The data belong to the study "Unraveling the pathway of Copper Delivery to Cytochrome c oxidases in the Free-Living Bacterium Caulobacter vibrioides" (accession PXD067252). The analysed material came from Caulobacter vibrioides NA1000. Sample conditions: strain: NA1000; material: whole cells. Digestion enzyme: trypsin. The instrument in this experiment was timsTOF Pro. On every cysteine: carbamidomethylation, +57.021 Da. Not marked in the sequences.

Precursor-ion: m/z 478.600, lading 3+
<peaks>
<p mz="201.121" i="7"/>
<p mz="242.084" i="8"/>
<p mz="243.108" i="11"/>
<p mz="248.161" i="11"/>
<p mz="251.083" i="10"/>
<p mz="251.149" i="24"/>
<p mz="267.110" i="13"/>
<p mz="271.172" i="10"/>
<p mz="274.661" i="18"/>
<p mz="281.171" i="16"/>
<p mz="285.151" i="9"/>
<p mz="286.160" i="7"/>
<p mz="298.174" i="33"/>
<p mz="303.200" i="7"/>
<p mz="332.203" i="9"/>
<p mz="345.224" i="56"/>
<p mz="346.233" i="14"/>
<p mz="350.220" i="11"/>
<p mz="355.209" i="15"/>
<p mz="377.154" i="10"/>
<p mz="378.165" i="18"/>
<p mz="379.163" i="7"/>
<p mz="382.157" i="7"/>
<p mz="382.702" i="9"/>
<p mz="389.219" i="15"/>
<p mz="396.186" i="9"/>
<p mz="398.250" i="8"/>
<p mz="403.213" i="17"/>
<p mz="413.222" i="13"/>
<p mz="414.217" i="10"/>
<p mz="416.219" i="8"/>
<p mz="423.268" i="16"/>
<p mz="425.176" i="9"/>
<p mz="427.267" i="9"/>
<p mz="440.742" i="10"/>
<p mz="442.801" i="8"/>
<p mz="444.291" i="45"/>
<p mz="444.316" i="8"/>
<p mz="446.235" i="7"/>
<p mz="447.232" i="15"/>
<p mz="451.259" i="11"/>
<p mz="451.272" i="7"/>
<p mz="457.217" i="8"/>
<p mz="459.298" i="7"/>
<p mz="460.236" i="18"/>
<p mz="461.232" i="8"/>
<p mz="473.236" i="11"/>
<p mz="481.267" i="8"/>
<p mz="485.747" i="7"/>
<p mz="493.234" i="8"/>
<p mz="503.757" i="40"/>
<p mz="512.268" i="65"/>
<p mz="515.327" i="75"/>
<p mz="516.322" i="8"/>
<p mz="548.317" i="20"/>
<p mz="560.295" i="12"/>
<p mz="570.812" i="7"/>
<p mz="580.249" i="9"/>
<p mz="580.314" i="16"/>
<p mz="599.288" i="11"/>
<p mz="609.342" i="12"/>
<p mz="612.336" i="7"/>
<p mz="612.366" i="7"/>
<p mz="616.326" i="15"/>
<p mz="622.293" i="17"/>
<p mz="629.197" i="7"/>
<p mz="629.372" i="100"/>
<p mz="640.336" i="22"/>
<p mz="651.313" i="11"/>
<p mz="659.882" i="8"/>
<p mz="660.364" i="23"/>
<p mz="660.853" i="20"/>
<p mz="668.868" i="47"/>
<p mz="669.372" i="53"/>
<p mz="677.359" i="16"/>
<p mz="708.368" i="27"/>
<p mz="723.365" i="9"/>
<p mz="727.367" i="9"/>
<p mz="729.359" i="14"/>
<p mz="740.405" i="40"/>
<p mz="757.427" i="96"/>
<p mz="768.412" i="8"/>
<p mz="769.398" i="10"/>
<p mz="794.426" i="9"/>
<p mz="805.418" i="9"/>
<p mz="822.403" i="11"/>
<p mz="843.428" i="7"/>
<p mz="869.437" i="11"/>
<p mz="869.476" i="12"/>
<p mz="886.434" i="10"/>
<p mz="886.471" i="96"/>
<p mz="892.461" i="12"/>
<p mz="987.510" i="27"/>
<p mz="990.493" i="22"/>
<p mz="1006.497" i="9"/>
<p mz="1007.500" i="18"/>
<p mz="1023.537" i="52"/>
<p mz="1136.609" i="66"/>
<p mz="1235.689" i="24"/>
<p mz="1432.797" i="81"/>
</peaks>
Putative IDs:
* PTVIHEQNAVLGR 0.99
PTMs: none
Calculated mass: 1432.7787 Da
Backbone bonds with an ion: 10 of 12
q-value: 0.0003
Neutral mass: 1432.778 Da
Stretches of unproven order: L11-R13
Ion assignments:
ion	m/z
y3	345.224
y4	444.291
y5	515.327
y6	629.372
y7	757.427
y8	886.471
y9	1023.537
y9++	512.268
y10	1136.609
y11	1235.689
y12++	668.868
b3	298.174
b5	548.317
b5++	274.661
b6	677.359
b7	805.418
b7++	403.213
b8++	460.236
b9	990.493
y4-NH3	427.267
y6-NH3	612.336
y7-NH3	740.405
y8-NH3	869.437
y9-NH3	1006.497
y9-NH3++	503.757
y10-NH3++	560.295
y11-H2O++	609.342
y12-NH3++	660.364
int(TV)	201.121
int(QN)	243.108
int(IH)	251.149
int(HE)	267.110
int(VIH)	350.220
y12++ M+1	669.372